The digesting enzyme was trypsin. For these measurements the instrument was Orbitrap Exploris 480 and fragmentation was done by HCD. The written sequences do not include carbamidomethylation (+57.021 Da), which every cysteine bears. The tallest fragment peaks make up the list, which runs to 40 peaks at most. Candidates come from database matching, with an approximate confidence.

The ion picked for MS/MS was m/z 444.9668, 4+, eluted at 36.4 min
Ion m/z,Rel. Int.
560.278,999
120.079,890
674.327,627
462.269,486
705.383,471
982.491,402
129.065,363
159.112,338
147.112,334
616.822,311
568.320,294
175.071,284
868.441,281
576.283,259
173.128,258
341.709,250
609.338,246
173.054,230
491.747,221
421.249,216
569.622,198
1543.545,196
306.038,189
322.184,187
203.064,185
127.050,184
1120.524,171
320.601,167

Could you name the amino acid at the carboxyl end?
It is arginine (R).

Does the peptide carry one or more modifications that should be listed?
No.

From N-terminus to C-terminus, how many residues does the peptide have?
It has 15 residues.

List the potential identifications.
#1 AGDSVDIHNYHFVFR 0.99

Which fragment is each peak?
120.079 → imm F
129.065 → b2
173.054 → internal-GD
175.071 → internal-DS-CO
203.064 → internal-DS
322.184 → y2
421.249 → y3
491.747 → y7²⁺
560.278 → y8²⁺
568.320 → y4
616.822 → y9²⁺
674.327 → y10²⁺
705.383 → y5
868.441 → y6
982.491 → y7